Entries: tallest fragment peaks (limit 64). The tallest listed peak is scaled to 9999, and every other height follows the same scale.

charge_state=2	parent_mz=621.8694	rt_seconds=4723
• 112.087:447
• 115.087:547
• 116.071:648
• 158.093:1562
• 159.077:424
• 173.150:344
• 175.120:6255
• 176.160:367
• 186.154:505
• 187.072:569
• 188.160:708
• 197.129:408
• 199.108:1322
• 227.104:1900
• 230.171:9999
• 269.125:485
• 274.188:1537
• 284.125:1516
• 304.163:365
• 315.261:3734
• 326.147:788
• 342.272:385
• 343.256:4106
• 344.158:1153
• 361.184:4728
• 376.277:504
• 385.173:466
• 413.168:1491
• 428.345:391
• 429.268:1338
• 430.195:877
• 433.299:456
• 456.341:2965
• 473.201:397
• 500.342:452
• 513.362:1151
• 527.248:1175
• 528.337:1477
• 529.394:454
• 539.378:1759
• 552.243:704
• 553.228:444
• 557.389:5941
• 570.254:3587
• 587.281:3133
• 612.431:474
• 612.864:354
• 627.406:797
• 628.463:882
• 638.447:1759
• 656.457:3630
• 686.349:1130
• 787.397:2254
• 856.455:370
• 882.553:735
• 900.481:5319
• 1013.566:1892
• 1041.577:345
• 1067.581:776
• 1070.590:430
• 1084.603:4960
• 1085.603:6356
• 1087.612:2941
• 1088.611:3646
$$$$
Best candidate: (+229.16)-ILTVPEGER, probability 0.99
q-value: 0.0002; From protein: N(6)-L-threonylcarbamoyladenine synthase (Dhaf_3503, B8FQ60); Organism: Desulfitobacterium hafniense; Neutral mass: 1241.724 Da; Residues the ladder does not order: P5-E6
Interpreted peaks: 112.087 [imm. R-17]; 158.093 [y_1-17]; 159.077 [internal EG-28]; 175.120 [y_1]; 187.072 [internal EG]; 197.129 [internal VP]; 199.108 [internal PE-28]; 227.104 [internal PE]; 230.171 [intact tag]; 284.125 [internal PEG]; 304.163 [y_2]; 315.261 [a_1]; 343.256 [b_1]; 344.158 [y_3-17]; 361.184 [y_3]; 413.168 [internal PEGE]; 428.345 [a_2]; 456.341 [b_2]; 473.201 [y_4-17]; 529.394 [a_3]; 539.378 [b_3-18]; 557.389 [b_3]; 570.254 [y_5-17]; 587.281 [y_5]; 612.864 [prec-18^2+]; 628.463 [a_4]; 638.447 [b_4-18]; 656.457 [b_4]; 686.349 [y_6]; 787.397 [y_7]; 882.553 [b_6]; 900.481 [y_8]

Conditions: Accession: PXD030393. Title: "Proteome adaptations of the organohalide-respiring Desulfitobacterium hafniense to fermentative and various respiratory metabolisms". Origin (species): Desulfitobacterium hafniense DCB-2. The sample: strain: DCB-2; material: cells; extract: OFF-Gel peptide fraction; fraction: 02. Enzyme: trypsin. Spectra from Orbitrap Fusion Lumos, fragmentation method HCD.